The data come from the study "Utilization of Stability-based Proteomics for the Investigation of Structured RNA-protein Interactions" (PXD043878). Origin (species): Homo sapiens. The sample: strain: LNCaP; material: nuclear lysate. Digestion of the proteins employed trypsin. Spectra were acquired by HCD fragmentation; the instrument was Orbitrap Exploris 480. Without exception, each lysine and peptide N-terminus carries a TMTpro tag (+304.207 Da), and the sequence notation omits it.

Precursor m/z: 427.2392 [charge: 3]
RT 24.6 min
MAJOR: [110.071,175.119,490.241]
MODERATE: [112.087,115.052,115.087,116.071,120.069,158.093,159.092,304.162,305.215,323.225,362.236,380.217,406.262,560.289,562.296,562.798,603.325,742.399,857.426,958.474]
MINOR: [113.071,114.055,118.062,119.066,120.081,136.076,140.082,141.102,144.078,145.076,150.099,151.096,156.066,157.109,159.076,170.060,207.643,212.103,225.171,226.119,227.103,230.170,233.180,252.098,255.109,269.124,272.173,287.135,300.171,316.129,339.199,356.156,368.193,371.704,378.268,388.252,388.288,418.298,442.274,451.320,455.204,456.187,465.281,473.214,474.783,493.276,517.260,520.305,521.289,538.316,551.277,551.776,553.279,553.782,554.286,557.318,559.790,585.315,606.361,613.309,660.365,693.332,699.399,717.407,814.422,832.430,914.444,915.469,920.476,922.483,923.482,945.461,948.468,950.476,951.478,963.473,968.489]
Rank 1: TDRLWER
Conf.: 99%
Formula: C50[13C]7H91N15[15N]2O16
Monoisotopic mass: 1278.7005 Da
Cleavages seen: 6 of 6
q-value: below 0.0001
Observed mass: 1278.696 Da
Order not shown by the fragments: none
Peak labels:
175.119  y1
304.162  y2
490.241  y3
603.325  y4
380.217  y5 2+
406.262  b1
521.289  b2
339.199  b3 2+
157.109  y1-H2O
158.093  y1-NH3
287.135  y2-NH3
473.214  y3-NH3
585.315  y4-H2O
742.399  y5-NH3
371.704  y5-NH3 2+
857.426  y6-NH3
660.365  b3-NH3
378.268  a1
300.171  internal-LW
316.129  internal-WE
112.087  R-NH3 immonium
159.092  W immonium
305.215  intact tag